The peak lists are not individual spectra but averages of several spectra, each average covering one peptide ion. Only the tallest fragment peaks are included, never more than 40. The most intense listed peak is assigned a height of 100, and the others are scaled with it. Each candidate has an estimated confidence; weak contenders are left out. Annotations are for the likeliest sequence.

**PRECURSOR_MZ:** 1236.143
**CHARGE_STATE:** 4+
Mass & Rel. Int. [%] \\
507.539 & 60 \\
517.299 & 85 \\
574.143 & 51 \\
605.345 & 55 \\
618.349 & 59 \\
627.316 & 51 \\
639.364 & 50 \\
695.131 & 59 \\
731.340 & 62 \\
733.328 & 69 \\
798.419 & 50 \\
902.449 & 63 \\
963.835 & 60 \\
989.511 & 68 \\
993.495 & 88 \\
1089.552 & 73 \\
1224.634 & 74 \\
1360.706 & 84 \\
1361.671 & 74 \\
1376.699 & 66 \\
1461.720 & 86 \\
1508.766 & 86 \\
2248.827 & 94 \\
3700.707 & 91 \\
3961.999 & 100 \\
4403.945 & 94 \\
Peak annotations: 517.299 (y5+) | 618.349 (y6+) | 639.364 (b6+) | 989.511 (y10+) | 1361.671 (y14+) | 1376.699 (y26++) | 1508.766 (y15+)
Leading candidate: LDPVTLEVTKAIHN[+0.9840]DLKPFGATINNTTQTLWFGN[+0.9840]TVNSAVTAIDAK (confidence 0.20) / LDPVTLEVTKAIHNDLKPFGATINN[+0.9840]TTQTLWFGN[+0.9840]TVNSAVTAIDAK (confidence 0.15) / LDPVTLEVTKAIHNDLKPFGATIN[+0.9840]NTTQTLWFGN[+0.9840]TVNSAVTAIDAK (confidence 0.15) / another sequence or form (confidence 0.50)
Positional isomers that this scan does not fully resolve.

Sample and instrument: Biological source: Escherichia coli. The fragmentation method was HCD.